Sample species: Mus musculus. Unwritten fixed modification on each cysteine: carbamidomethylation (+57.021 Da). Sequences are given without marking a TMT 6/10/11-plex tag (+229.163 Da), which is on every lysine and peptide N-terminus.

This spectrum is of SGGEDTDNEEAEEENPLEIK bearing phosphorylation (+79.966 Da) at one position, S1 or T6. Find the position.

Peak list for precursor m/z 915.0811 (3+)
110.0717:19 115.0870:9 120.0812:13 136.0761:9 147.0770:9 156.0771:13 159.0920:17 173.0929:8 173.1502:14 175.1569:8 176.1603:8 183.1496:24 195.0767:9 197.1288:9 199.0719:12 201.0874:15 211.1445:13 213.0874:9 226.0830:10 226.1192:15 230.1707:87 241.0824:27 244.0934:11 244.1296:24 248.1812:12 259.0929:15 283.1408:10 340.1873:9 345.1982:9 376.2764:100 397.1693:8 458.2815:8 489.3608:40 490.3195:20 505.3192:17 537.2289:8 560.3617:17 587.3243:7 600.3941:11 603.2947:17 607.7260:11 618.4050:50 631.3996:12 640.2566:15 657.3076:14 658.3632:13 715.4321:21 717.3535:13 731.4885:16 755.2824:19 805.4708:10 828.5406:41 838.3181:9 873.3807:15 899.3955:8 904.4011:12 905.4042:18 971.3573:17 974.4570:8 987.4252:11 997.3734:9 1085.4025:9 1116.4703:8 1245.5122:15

Evidence: b1 at 397.1693, b4 at 640.2566 and b5 at 755.2824. Fits S1. Does not fit T6. The modification lies on S1, hence S[Phospho]GGEDTDNEEAEEENPLEIK.

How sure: almost certain
Peak assignments: internal-GGE-H2O (226.0830) | tag ion (230.1707) | internal-GGE (244.0934) | internal-PLE (340.1873) | y1 (376.2764) | b1 (397.1693) | y2 (489.3608) | y3-H2O (600.3941) | y3 (618.4050) | b4 (640.2566) | b5-H3PO4 (657.3076) | y4 (731.4885) | b5 (755.2824) | y5 (828.5406) | b6-H2O (838.3181) | b7-H3PO4 (873.3807) | b7 (971.3573) | b8-H3PO4 (987.4252) | b8 (1085.4025) | b9-H3PO4 (1116.4703) | b10-H3PO4 (1245.5122)